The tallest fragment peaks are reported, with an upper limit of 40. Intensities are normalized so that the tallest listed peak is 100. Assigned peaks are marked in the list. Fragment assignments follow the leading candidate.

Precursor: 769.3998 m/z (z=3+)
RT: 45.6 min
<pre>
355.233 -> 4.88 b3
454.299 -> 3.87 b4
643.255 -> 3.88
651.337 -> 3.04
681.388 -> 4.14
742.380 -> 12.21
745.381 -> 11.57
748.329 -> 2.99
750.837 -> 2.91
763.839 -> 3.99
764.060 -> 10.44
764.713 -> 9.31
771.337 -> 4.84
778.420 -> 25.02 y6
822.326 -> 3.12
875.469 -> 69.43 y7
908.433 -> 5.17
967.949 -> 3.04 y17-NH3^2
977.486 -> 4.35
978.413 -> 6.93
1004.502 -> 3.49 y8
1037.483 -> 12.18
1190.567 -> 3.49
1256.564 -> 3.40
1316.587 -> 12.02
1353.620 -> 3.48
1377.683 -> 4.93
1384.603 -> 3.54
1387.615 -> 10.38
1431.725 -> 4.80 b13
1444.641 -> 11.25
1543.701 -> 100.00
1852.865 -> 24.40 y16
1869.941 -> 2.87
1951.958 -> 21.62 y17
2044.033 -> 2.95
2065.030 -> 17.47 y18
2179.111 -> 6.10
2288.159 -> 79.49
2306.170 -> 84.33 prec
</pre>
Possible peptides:
1. QLIVGVNKM[Oxidation]DSTEPPYSQKR | 90%
Mods: oxidation on M9
Formula: C99H164N28O33S
Error: +1.7 ppm
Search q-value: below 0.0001
Precursor neutral mass: 2305.178 Da
Order taken from the database: Q1-L2, G5-T12, P15-R20

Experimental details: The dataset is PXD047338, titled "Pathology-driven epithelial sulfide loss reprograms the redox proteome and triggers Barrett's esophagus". Source organism: Homo sapiens. The sample: material: esophageal biopsy. Proteins were proteolysed with trypsin. The experiment used timsTOF Pro 2 as its mass spectrometer.